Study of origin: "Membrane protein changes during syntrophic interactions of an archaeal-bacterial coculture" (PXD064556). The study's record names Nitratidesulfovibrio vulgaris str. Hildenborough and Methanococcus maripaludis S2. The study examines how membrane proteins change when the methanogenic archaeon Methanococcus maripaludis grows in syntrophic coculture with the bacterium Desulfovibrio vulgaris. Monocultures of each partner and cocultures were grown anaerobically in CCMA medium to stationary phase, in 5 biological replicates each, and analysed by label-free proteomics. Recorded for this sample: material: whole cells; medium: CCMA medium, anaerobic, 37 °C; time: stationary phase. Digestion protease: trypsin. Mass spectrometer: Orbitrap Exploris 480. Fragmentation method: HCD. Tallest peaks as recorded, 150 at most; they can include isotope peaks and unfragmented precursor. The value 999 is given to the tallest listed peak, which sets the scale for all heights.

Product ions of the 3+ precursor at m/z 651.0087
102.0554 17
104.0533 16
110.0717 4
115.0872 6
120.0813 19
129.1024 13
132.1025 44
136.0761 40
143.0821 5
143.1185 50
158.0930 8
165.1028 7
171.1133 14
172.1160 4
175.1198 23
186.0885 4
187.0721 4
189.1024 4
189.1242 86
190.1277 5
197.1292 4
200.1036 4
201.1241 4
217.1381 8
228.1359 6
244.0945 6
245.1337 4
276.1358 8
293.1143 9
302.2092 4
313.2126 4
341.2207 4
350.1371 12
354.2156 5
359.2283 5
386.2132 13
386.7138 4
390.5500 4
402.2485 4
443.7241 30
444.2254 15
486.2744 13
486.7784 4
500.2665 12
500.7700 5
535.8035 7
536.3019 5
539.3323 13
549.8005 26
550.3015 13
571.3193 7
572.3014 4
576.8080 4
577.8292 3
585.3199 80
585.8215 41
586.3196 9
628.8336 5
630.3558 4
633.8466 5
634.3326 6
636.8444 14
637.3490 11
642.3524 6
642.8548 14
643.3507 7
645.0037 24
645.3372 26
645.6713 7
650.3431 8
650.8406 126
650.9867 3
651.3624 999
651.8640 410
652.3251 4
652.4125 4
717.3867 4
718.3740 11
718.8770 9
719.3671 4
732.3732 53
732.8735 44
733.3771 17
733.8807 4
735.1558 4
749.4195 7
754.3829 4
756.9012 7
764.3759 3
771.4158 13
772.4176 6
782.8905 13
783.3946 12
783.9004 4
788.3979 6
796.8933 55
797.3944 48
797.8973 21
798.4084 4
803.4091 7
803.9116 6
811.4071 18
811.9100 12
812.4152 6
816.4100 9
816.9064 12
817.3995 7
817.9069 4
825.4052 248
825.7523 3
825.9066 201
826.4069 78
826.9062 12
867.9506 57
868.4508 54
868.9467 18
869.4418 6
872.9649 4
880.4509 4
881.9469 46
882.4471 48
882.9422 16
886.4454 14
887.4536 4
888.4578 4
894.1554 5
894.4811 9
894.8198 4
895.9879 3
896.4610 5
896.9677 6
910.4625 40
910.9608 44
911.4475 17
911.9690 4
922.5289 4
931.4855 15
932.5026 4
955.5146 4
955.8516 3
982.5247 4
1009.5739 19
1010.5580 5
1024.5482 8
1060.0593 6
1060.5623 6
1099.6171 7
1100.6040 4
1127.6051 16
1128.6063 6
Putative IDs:
1) RRETLDDLVAMYEGLGL (high, 99%)
PTMs: none; Precursor mass error: +8.3 ppm; Bonds covered: 11 of 16; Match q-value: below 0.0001; Source protein: Diaminopimelate decarboxylase (lysA-2, Q728N7); Position in protein: 405-421; Species: Nitratidesulfovibrio vulgaris
Fragment annotation: y1+ +L at 132.10 | y2+ +G at 189.12 | y3+ +L at 302.21 | y4+ +G at 359.23 | b2+ +RR at 313.21 | b6+ at 771.42 | b6++ at 386.21 | b7+ +D at 886.45 | b7++ at 443.72 | b8++ +L at 500.27 | b9++ +V at 549.80 | b10++ +A at 585.32 | b12++ +MY at 732.37 | b13++ +E at 796.89 | b14++ +G at 825.41 | b15++ +L at 881.95 | b16++ +G at 910.46 | y2-H2O+ at 171.11 | y4-H2O+ at 341.22 | b6-NH3+ at 754.38 | b10-NH3++ at 576.81 | parent-H2O+++ at 645.00 | int(EG) at 187.07 | int(GLG) at 228.14 | int(YE) at 293.11 | int(YEG) at 350.14 | immonium E at 102.06 | immonium M at 104.05 | immonium Y at 136.08 | y2-H2O+ isotope at 172.12 | y2+ isotope at 190.13 | b6++ isotope at 386.71 | b7++ isotope at 444.23 | b8++ isotope at 500.77 | b9++ isotope at 550.30 | b10++ isotope at 585.82 | b10++ 2nd isotope at 586.32 | parent-H2O+++ isotope at 645.34 | parent-H2O+++ 2nd isotope at 645.67 | b12++ isotope at 732.87 | b12++ 2nd isotope at 733.38 | b12++ 3rd isotope at 733.88 | b6+ isotope at 772.42 | b13++ isotope at 797.39 | b13++ 2nd isotope at 797.90 | b14++ isotope at 825.91 | b14++ 2nd isotope at 826.41 | b14++ 3rd isotope at 826.91 | b15++ isotope at 882.45 | b15++ 2nd isotope at 882.94 | b7+ isotope at 887.45 | b7+ 2nd isotope at 888.46 | b16++ isotope at 910.96